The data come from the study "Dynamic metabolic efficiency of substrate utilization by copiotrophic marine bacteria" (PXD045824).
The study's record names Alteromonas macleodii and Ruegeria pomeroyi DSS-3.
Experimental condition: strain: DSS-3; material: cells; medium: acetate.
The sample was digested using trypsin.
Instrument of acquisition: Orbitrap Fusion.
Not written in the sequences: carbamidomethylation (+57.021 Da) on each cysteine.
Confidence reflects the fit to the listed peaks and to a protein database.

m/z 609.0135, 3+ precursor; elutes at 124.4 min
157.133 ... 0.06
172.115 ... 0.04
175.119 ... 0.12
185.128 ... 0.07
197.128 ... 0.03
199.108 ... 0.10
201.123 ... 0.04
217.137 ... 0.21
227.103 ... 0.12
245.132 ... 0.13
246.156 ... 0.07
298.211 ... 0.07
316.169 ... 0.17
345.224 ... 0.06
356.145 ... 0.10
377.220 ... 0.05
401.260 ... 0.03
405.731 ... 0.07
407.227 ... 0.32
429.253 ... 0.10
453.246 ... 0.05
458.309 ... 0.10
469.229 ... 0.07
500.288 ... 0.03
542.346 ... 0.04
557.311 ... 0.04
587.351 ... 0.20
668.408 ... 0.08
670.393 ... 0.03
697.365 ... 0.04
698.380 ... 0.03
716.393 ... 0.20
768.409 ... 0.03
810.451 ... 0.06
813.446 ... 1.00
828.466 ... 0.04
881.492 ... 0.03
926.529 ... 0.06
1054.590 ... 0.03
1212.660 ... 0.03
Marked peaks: y1 = 175.119, y2 = 246.156, y3 = 345.224, y4 = 458.309, y5 = 587.351, y6 = 716.393, y7 = 813.446, y7²⁺ = 407.227, y8 = 926.529, y10 = 1054.590, y12 = 1212.660, b2 = 245.132, b3 = 316.169, b4 = 429.253, b7 = 670.393, b9 = 828.466, y6-H2O = 698.380, b9-H2O = 810.451, b10-H2O = 881.492, a2 = 217.137, a4 = 401.260, int LA-CO = 157.133, int LA = 185.128, int PE-CO = 199.108, int PE = 227.103, int LAL = 298.211, int PEE = 356.145, int LPEE = 469.229
Best candidate: MLALIAGTGALPEELVAR [firm]
Elemental formula: C81H141N21O24S | Intensity explained: 87% | Backbone bonds with an ion: 15 of 17 | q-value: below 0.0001 | Protein: Phosphatidate cytidylyltransferase (SPO1674, Q5LSU2) | Organism: Ruegeria pomeroyi | Precursor neutral mass: 1824.019 Da | Order not shown by the fragments: M1-L2, I5-A6